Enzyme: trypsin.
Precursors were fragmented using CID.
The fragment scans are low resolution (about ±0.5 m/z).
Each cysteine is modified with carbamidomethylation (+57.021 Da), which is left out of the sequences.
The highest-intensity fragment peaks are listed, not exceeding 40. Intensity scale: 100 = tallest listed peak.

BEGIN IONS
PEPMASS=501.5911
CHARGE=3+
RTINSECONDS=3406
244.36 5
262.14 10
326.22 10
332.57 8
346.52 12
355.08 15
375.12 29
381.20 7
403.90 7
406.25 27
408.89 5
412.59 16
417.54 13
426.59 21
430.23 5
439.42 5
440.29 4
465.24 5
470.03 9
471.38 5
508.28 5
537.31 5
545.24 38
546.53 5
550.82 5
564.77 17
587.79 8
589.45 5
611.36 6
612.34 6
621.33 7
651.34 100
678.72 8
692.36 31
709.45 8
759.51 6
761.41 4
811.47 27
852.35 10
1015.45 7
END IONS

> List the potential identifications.
KTVTDFCYLLDK, 99%

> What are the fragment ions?
262.14 = y2; 326.22 = y5++; 346.52 = b6++; 375.12 = y3; 406.25 = y6++; 426.59 = b7++; 430.23 = b4; 508.28 = b8++; 537.31 = y8++; 545.24 = b5; 564.77 = b9++; 587.79 = y9++; 612.34 = b10-H2O++; 621.33 = b10++; 651.34 = y5; 692.36 = b6; 811.47 = y6; 852.35 = b7; 1015.45 = b8

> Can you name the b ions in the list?
b4, b5, b6, b7, b8, b9 and b10.

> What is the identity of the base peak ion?
The signal at m/z 651.34 is annotated y5: the last 5 residues (YLLDK), charge 1+.

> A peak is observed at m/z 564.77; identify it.
The peak at m/z 564.77 comes from b9++, that is, the first 9 residues (KTVTDFCYL), charge 2+.

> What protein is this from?
Protein SCAI (Scai, Q8C8N2, Mus musculus), residues 57 to 68 (not unique: other genes encoding it, 1).